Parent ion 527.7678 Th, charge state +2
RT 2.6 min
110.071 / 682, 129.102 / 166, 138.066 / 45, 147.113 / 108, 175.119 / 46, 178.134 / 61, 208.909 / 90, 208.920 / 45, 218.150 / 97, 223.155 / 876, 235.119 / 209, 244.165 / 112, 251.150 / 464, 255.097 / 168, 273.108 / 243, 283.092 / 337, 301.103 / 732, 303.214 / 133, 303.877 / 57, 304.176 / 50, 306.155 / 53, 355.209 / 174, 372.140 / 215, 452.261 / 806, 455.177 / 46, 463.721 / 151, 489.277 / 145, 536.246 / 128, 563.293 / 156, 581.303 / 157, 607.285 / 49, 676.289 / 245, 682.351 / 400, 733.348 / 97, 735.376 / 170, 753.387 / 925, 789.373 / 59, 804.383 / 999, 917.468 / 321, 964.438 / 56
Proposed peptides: {"HIAEDADRK": "firm, 99%"}
Mods: none
Formula: C43H71N15O16
Monoisotopic mass: 1053.5203 Da
Mass error: +0.7 ppm
From protein: Tropomyosin alpha-1 chain (TPM1, P09493)
Location: 153-161
Taxon: Homo sapiens
Assignments:
m/z 110.071: imm H
m/z 129.102: y1-H2O
m/z 147.113: y1
m/z 223.155: a2
m/z 251.150: b2
m/z 303.214: y2
m/z 304.176: b3-H2O
m/z 489.277: y4
m/z 733.348: y6
m/z 804.383: y7
m/z 917.468: y8

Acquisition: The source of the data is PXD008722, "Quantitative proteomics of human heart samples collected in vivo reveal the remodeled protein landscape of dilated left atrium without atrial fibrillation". The sample material stems from Homo sapiens. Conditions of this sample: material: right atrium biopsy; clinical group: mitral valve regurgitation; fraction: 7. The digest was prepared with trypsin. Data were collected with HCD fragmentation on Q Exactive.